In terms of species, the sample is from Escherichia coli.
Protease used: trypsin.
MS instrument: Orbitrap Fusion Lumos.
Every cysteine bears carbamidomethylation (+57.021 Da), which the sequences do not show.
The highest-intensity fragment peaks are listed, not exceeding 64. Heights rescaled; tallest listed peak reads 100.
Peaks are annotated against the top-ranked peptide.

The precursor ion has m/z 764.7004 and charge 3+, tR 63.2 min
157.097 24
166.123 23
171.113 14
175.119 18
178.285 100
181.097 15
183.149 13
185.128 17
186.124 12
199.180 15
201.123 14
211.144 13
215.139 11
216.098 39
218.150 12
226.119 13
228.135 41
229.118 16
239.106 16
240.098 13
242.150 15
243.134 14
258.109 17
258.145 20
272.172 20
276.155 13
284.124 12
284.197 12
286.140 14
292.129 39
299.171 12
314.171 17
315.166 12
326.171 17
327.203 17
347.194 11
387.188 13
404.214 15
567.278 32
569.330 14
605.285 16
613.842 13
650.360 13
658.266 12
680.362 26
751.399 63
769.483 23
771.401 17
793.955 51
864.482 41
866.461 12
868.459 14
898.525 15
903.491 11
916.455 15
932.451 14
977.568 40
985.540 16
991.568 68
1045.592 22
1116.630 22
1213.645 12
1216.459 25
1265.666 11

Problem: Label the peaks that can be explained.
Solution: 276.155 [y2]; 404.214 [y3]; 567.278 [y4]; 680.362 [y5]; 751.399 [y6]; 864.482 [y7]; 977.568 [y8]; 292.129 [b2]; 1216.459 [b10]; 258.145 [y2-H2O]; 387.188 [y3-NH3]

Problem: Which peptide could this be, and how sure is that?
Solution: YQFQTGSDCEVILALYQEK
Confidence in the match: 99%

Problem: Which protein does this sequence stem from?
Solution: Asparagine synthetase B [glutamine-hydrolyzing] (asnB, P22106), residues 92 to 110.

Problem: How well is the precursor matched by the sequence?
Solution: That is an error of +0.6 ppm, since the calculated m/z is 764.6999.

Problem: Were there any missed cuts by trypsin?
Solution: Missed cleavages: none.